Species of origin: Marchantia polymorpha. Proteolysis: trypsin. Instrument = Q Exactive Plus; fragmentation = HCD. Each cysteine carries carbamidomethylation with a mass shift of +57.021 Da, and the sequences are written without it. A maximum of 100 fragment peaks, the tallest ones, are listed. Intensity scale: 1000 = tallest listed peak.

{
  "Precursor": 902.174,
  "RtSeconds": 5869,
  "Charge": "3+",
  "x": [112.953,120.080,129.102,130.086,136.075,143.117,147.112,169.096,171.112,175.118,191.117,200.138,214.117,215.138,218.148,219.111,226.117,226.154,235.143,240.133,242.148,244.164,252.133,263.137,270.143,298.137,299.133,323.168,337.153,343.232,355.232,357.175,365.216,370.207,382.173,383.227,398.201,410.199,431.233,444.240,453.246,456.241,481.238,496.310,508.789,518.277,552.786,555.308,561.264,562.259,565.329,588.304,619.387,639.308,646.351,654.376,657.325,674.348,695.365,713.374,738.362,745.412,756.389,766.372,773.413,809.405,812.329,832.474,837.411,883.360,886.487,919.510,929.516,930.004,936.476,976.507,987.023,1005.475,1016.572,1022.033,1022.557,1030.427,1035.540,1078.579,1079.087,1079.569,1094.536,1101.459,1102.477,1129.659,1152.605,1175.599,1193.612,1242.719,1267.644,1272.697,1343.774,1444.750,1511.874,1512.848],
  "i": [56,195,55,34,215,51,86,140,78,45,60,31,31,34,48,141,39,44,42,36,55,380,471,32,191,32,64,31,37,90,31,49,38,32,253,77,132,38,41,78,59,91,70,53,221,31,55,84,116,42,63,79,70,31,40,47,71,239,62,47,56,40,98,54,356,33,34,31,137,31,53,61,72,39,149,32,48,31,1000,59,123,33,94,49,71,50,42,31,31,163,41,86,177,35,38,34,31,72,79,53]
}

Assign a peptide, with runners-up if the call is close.
FAYVN[Deamidated]GLAVVSAPATLLPSNVYLVPK [highly likely]

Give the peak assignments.
m/z 147.112: y1+
m/z 244.164: y2+
m/z 343.232: y3+
m/z 919.510: y8+
m/z 1016.572: y9+
m/z 508.789: y9++
m/z 1129.659: y10+
m/z 565.329: y10++
m/z 1343.774: y12+
m/z 1511.874: y14+
m/z 219.111: b2+
m/z 382.173: b3+
m/z 481.238: b4+
m/z 766.372: b7+
m/z 837.411: b8+
m/z 936.476: b9+
m/z 1035.540: b10+
m/z 1193.612: b12+
m/z 129.102: y1-H2O+
m/z 130.086: y1-NH3+
m/z 226.154: y2-H2O+
m/z 1175.599: b12-H2O+
m/z 1444.750: b15-H2O+
m/z 191.117: a2+
m/z 453.246: a4+
m/z 143.117: internal-GL-CO
m/z 169.096: internal-AP
m/z 171.112: internal-GL
m/z 214.117: internal-NV
m/z 215.138: internal-TL
m/z 235.143: internal-YV-CO
m/z 240.133: internal-APA
m/z 242.148: internal-GLA
m/z 252.133: internal-PAT-H2O
m/z 263.137: internal-YV
m/z 270.143: internal-PAT
m/z 299.133: internal-PSN
m/z 357.175: internal-N[Deamidated]GLA
m/z 383.227: internal-PATL
m/z 398.201: internal-PSNV
m/z 496.310: internal-PATLL
m/z 561.264: internal-PSNVY
m/z 674.348: internal-PSNVYL
m/z 120.080: immonium F
m/z 136.075: immonium Y